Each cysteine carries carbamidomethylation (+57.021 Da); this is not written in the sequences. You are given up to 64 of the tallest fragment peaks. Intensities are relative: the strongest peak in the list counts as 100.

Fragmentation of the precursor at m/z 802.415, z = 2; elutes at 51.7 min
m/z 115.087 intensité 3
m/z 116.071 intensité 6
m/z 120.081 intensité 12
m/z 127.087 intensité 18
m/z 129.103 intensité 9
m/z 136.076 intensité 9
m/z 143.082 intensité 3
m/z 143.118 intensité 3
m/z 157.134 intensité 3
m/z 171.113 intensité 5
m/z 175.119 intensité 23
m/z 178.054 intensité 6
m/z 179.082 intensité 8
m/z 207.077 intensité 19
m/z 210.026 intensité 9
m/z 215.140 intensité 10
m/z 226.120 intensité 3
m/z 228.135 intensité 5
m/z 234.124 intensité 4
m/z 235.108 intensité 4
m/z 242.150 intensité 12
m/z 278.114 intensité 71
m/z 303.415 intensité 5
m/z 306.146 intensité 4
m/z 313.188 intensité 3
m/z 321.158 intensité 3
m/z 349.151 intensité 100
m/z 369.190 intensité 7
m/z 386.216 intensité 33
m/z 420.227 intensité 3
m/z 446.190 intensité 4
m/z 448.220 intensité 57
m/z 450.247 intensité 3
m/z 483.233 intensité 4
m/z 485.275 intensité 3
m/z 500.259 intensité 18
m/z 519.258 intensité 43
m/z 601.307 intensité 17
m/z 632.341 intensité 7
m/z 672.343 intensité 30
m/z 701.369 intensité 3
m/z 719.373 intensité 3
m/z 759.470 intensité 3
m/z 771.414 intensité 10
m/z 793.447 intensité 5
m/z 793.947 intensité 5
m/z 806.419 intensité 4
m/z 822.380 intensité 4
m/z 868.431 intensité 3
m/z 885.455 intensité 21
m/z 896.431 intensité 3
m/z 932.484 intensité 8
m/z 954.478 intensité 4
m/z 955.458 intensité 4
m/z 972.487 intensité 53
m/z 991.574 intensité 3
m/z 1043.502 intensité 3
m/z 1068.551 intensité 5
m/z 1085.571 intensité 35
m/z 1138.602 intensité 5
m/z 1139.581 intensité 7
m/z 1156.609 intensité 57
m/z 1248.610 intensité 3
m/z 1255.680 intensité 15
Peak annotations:
m/z 175.119: y1 +R
m/z 386.216: y3 +PN
m/z 500.259: y4 +N
m/z 601.307: y5 +T
m/z 672.343: y6 +A
m/z 771.414: y7 +V
m/z 885.455: y8 +N
m/z 972.487: y9 +S
m/z 1085.571: y10 +L
m/z 1156.609: y11 +A
m/z 1255.680: y12 +V
m/z 207.077: b1 +[+43.0058]-Y
m/z 278.114: b2 +A
m/z 349.151: b3 +A
m/z 448.220: b4 +V
m/z 519.258: b5 +A
m/z 632.341: b6 +L
m/z 719.373: b7 +S
m/z 932.484: b9 +NV
m/z 369.190: y3-NH3
m/z 483.233: y4-NH3
m/z 868.431: y8-NH3
m/z 954.478: y9-H2O
m/z 955.458: y9-NH3
m/z 1068.551: y10-NH3
m/z 1138.602: y11-H2O
m/z 1139.581: y11-NH3
m/z 701.369: b7-H2O
m/z 179.082: a1
m/z 321.158: a3
m/z 420.227: a4
m/z 115.087: internal AA-CO
m/z 143.082: internal AA
m/z 143.118: internal AV-CO
m/z 171.113: internal AV
m/z 242.150: internal AAV
m/z 313.188: internal AAVA
m/z 136.076: Imm-Y
Possible peptides:
  [+43.0058]-YAAVALSNVATNPNR	90%
Modified residues: carbamylation on the N-terminus
Bond coverage: 13 of 14
Source protein: Right handed beta helix domain-containing protein (NITINOP_2435, A0A0S4KUD4)
Location: 113-127
Organism: Candidatus Nitrospira
Precursor neutral mass: 1602.815 Da
Order not shown by the fragments: P13-N14

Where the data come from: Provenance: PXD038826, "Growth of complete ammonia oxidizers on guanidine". Sampled organism(s): Candidatus Nitrospira inopinata. Digest: trypsin. Fragmentation: HCD; instrument: Q Exactive HF.